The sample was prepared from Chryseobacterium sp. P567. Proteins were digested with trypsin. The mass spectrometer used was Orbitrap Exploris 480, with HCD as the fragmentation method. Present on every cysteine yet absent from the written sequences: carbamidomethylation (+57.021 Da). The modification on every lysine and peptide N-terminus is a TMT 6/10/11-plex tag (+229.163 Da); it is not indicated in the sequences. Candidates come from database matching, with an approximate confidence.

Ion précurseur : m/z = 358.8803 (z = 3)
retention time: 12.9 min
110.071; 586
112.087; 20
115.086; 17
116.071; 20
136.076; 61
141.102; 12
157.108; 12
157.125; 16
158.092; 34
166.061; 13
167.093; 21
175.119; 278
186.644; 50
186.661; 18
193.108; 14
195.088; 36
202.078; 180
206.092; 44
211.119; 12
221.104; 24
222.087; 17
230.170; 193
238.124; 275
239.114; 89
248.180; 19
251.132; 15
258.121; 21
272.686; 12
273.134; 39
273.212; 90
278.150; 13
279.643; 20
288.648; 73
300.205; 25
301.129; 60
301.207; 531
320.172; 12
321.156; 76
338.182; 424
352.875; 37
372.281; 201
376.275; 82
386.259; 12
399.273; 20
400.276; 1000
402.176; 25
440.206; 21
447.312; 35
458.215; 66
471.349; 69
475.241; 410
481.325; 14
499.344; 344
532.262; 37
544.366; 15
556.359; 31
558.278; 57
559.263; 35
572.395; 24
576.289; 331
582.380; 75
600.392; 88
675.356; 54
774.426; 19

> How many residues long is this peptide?
7 amino acid residues.

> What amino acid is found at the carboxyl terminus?
Arginine, i.e. R.

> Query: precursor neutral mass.
1073.619 Da, i.e. (m/z − 1.00728) × 3.

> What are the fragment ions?
400.276,b2
110.071,imm H
301.207,b1
338.182,y2
475.241,y3
499.344,b3
576.289,y4
175.119,y1
238.124,y3++
372.281,a2
230.170,tag ion
273.212,a1
239.114,internal TH
600.392,b4
321.156,y2-NH3
582.380,b4-H2O
288.648,y4++
471.349,a3
458.215,y3-NH3
136.076,imm Y
301.129,internal HY
558.278,y4-H2O
675.356,y5
273.134,internal HY-CO
352.875,precursor-H2O+++
559.263,y4-NH3
158.092,y1-NH3
402.176,internal THY
221.104,internal TH-H2O
572.395,a4
112.087,imm R-NH3
279.643,y4-H2O++
774.426,y6
320.172,y2-H2O
157.108,y1-H2O
211.119,internal TH-CO

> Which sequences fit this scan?
  AVVTHYR: 99%

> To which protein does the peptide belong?
Proline--tRNA ligase (proS, A0A1Z3VYB5, Chryseobacterium indologenes), residues 89 to 95; it is shared, with other genes numbering 1.